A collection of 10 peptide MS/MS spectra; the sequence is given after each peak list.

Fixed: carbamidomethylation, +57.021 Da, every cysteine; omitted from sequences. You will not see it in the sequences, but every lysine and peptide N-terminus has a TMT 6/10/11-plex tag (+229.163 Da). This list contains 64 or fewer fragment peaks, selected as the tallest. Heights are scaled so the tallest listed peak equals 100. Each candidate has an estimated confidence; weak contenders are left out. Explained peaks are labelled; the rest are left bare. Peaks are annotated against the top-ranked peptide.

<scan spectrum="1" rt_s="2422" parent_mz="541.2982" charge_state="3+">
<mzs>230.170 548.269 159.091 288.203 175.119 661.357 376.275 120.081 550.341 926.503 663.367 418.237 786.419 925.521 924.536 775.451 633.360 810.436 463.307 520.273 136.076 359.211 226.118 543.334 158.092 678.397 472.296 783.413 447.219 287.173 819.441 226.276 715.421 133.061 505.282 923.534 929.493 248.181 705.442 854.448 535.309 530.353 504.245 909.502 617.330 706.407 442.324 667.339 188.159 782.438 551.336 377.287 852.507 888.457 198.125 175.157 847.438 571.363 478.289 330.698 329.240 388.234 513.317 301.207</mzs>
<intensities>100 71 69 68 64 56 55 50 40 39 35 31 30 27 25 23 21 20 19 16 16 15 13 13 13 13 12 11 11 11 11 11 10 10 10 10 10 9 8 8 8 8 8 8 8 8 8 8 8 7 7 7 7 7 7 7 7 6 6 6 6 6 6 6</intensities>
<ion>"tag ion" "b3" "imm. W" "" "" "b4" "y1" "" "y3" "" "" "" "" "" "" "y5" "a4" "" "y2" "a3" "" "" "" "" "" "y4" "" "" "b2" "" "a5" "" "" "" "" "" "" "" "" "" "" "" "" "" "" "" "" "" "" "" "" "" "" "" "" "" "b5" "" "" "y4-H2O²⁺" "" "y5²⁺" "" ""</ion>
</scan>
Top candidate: GCTLWPQSSK, probability 99%
Modified residues: only the fixed ones | Theoretical neutral mass: 1620.8700 Da | Error: +1.7 ppm | Backbone bonds with an ion: 8 of 9 | Source protein: Rho guanine nucleotide exchange factor 28 (ARHGEF28, Q8N1W1) | Protein's organism: Homo sapiens | Order not shown by the fragments: G1-C2

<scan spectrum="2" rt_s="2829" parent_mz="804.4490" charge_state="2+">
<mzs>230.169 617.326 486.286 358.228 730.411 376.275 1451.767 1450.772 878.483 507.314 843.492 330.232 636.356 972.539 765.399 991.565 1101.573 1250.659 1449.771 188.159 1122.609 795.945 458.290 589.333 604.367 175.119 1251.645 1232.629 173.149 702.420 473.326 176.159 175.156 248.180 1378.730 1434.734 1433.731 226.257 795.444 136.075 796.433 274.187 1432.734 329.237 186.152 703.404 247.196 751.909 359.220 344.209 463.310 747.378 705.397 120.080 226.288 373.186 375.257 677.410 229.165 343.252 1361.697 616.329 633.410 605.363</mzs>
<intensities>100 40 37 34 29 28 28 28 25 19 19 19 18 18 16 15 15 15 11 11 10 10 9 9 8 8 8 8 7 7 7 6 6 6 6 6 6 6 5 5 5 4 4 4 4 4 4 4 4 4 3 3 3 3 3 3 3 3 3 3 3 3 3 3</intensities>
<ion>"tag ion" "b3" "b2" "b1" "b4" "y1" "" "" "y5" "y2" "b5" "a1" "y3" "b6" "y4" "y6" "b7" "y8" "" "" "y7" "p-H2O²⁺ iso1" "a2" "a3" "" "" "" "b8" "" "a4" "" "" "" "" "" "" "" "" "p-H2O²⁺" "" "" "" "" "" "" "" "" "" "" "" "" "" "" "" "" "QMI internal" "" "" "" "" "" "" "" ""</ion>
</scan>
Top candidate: QQMILEEMK, probability 99%
Modified residues: only the fixed ones | Theoretical neutral mass: 1606.8828 Da | Error: +0.4 ppm | Backbone bonds with an ion: 8 of 8 | Source protein: Bromodomain adjacent to zinc finger domain protein 2A (BAZ2A, Q9UIF9) | Protein's organism: Homo sapiens | Order not shown by the fragments: none

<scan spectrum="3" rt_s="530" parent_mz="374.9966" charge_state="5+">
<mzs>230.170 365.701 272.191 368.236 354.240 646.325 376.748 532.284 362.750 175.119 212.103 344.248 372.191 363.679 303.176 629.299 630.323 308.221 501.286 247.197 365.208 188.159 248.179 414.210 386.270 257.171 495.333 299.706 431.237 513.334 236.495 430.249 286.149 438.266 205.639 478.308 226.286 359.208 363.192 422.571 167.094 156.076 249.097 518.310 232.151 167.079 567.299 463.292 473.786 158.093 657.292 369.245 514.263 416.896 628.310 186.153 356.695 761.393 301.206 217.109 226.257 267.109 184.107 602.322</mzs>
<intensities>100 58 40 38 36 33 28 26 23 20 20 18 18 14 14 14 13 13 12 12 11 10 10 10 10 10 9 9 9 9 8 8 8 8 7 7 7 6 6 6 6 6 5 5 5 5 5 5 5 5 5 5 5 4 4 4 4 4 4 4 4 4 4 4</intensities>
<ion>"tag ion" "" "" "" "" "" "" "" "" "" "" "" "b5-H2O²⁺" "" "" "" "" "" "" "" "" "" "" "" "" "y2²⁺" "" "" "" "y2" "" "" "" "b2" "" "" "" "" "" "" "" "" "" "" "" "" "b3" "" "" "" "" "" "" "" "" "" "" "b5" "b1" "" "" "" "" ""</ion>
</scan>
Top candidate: AHEHGHEHGHHK, probability 90%
Modified residues: only the fixed ones | Theoretical neutral mass: 1869.9501 Da | Error: -1.9 ppm | Backbone bonds with an ion: 5 of 11 | Source protein: NADH dehydrogenase [ubiquinone] 1 beta subcomplex subunit 3 (NDUFB3, O43676) | Protein's organism: Homo sapiens | Order not shown by the fragments: H4-G5, H6-H10, H11-K12

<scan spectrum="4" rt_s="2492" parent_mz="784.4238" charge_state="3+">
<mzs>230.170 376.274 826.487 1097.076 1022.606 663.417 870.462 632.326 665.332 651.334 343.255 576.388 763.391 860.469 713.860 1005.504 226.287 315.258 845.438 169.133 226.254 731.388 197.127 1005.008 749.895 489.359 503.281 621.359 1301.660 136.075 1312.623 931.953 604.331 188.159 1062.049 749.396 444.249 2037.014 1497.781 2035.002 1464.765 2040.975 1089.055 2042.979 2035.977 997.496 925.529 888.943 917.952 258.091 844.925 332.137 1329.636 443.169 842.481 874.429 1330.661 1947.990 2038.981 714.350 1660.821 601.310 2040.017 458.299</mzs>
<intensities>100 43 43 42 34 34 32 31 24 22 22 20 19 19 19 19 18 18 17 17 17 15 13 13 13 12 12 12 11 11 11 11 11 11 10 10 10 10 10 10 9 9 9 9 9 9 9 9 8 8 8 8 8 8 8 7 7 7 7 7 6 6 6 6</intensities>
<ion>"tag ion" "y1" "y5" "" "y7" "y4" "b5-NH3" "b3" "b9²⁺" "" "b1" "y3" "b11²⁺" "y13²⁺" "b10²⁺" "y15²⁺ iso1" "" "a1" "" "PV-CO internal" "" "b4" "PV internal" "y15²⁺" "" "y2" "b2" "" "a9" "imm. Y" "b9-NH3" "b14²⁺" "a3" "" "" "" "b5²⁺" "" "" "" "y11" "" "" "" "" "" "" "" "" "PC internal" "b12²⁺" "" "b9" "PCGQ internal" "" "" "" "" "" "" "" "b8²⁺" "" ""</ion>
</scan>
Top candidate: ICEVRPCGQPVYSSLK, probability 99%
Modified residues: only the fixed ones | Theoretical neutral mass: 2350.2543 Da | Error: -2.0 ppm | Backbone bonds with an ion: 13 of 15 | Source protein: CCN family member 1 (CCN1, O00622) | Protein's organism: Homo sapiens | Order not shown by the fragments: P6-G8

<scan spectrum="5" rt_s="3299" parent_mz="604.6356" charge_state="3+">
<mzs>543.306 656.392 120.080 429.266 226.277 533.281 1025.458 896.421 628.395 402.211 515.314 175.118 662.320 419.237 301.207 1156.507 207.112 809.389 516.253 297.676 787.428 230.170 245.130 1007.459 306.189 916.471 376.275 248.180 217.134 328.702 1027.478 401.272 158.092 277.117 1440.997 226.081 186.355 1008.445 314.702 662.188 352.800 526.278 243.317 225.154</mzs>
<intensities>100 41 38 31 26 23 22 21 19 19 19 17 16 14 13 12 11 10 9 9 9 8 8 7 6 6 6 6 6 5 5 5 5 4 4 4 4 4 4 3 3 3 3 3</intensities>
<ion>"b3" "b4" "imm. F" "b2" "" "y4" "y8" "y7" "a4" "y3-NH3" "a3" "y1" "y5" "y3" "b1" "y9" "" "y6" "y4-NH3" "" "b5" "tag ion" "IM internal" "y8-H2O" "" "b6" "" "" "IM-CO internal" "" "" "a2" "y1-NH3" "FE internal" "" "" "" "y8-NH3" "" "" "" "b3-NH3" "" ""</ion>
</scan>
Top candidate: AQNIMESFENPFR, probability 99%
Modified residues: only the fixed ones | Theoretical neutral mass: 1810.8875 Da | Error: -1.4 ppm | Backbone bonds with an ion: 11 of 12 | Source protein: Exosome complex component 10 (EXOSC10, Q01780) | Protein's organism: Homo sapiens | Order not shown by the fragments: P11-F12

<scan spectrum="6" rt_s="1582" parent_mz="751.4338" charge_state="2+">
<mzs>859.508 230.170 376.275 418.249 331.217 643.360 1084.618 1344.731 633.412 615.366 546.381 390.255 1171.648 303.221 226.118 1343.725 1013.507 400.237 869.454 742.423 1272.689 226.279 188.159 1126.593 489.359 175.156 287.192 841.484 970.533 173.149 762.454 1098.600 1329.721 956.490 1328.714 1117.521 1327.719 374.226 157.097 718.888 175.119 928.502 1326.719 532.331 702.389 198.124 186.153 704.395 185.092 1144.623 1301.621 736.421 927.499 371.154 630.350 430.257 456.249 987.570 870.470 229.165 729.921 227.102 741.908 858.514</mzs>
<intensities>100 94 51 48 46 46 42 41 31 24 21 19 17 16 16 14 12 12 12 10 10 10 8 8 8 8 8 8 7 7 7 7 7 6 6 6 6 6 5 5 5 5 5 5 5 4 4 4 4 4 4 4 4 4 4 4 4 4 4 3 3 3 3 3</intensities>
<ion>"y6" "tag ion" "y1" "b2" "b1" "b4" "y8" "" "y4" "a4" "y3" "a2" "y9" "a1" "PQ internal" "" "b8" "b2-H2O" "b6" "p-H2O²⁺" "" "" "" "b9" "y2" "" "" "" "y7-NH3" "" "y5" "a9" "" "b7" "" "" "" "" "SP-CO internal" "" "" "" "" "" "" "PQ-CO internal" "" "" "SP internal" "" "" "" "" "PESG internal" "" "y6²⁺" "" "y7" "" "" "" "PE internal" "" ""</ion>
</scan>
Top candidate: TSPQPESGIK, probability 99%
Modified residues: only the fixed ones | Theoretical neutral mass: 1500.8554 Da | Error: -1.5 ppm | Backbone bonds with an ion: 9 of 9 | Source protein: RILP-like protein 1 (RILPL1, Q5EBL4) | Protein's organism: Homo sapiens | Order not shown by the fragments: none

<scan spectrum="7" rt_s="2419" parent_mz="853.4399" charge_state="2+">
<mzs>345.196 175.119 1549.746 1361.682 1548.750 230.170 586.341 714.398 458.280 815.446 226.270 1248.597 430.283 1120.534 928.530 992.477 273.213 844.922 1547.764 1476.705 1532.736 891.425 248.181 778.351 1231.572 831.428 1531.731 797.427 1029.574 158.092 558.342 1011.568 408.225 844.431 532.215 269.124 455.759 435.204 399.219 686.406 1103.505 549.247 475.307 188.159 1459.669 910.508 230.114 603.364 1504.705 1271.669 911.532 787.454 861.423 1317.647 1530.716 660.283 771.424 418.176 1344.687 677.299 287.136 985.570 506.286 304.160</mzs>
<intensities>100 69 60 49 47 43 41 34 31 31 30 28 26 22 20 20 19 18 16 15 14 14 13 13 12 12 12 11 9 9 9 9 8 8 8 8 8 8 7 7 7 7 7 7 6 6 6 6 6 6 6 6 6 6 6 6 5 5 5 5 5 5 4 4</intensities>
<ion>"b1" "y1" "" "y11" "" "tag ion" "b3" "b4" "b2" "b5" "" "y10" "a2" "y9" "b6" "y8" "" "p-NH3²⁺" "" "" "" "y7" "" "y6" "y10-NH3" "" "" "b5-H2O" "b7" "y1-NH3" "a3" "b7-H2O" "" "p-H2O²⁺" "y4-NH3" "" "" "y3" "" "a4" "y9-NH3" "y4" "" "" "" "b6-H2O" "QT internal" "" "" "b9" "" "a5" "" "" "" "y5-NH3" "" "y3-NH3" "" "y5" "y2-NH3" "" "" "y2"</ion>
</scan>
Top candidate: DIQQTLTQNMER, probability 99%
Modified residues: only the fixed ones | Theoretical neutral mass: 1704.8668 Da | Error: -0.9 ppm | Backbone bonds with an ion: 11 of 11 | Source protein: Exportin-5 (XPO5, Q9HAV4) | Protein's organism: Homo sapiens | Order not shown by the fragments: none

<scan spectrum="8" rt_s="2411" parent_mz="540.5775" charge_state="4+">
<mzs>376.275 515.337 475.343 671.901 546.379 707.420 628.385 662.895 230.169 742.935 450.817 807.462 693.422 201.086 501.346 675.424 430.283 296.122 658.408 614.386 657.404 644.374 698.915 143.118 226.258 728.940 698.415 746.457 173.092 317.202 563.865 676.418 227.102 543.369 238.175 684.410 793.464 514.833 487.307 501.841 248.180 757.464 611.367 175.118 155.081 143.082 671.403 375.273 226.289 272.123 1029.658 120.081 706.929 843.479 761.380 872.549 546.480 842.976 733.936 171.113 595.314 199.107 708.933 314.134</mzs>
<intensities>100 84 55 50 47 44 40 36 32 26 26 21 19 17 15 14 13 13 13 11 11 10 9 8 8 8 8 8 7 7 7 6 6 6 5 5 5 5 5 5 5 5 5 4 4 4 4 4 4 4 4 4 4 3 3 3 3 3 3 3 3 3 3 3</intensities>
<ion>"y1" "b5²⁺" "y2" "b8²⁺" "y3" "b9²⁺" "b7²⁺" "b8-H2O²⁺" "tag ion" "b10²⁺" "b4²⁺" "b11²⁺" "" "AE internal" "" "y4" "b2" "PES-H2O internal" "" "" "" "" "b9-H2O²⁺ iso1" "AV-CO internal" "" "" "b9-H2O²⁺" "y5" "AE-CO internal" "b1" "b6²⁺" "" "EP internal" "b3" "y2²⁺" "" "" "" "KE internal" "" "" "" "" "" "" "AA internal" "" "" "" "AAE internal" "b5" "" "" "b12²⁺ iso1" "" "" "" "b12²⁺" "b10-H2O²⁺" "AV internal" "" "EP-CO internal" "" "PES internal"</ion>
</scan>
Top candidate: SIIKEPESAAEAVK, probability 99%
Modified residues: only the fixed ones | Theoretical neutral mass: 2158.2818 Da | Error: -0.4 ppm | Backbone bonds with an ion: 13 of 13 | Source protein: ATP-dependent clpX-like chaperone, mitochondrial (CLPX, O76031) | Protein's organism: Homo sapiens | Order not shown by the fragments: none

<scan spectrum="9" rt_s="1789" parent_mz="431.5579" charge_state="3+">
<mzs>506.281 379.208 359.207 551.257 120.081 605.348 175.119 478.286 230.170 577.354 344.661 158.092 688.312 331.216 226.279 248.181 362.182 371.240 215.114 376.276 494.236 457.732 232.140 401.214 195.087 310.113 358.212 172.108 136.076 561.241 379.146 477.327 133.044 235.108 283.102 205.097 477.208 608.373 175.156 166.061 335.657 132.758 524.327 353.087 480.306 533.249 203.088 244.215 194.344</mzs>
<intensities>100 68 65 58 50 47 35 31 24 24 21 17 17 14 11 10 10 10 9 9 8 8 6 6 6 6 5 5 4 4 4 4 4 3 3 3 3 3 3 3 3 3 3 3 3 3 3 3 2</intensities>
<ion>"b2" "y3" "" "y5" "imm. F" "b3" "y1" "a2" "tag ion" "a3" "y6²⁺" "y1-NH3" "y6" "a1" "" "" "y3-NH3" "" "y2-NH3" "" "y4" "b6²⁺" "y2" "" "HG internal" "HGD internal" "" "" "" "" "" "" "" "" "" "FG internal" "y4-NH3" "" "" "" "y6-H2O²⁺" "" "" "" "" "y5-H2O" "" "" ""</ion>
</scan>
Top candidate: EFVHGDFGR, probability 99%
Modified residues: only the fixed ones | Theoretical neutral mass: 1291.6512 Da | Error: +0.5 ppm | Backbone bonds with an ion: 7 of 8 | Source protein: tRNA pseudouridine synthase Pus10 (PUS10, Q3MIT2) | Protein's organism: Homo sapiens | Order not shown by the fragments: E1-F2

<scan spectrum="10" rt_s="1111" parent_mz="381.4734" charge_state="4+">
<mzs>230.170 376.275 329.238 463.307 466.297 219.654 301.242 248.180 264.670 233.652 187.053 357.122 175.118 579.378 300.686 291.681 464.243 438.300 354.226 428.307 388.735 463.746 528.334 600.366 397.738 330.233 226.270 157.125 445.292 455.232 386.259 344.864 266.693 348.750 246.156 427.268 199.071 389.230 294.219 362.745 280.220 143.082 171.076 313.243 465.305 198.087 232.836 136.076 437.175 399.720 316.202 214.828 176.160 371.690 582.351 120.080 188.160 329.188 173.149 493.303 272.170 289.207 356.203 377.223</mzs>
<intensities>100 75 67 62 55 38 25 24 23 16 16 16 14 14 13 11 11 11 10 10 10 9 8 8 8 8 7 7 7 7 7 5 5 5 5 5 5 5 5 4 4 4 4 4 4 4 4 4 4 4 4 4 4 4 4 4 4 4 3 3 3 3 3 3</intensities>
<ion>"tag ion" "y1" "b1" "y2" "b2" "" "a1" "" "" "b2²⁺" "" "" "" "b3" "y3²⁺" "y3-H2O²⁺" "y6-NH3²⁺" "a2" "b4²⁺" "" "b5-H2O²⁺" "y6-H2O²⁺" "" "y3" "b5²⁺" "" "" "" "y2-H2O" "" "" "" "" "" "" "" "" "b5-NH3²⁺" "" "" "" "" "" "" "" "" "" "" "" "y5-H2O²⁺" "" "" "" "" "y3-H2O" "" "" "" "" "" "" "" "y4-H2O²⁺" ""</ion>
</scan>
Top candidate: VHLQSEHSK, probability 99%
Modified residues: only the fixed ones | Theoretical neutral mass: 1521.8669 Da | Error: -1.6 ppm | Backbone bonds with an ion: 8 of 8 | Source protein: Gamma-taxilin (TXLNG, Q9NUQ3) | Protein's organism: Homo sapiens | Order not shown by the fragments: none

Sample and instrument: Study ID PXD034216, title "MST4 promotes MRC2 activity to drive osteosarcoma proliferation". The sample was prepared from Homo sapiens. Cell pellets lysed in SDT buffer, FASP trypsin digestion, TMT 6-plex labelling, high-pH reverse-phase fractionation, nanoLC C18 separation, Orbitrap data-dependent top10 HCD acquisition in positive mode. Recorded for this sample: strain: SaOS-2; material: osteosarcoma cells; tmt mix: MST4 overexpression and empty vector control, three replicates each. Protein digestion was performed with trypsin. For these measurements the instrument was Orbitrap Fusion and fragmentation was done by HCD.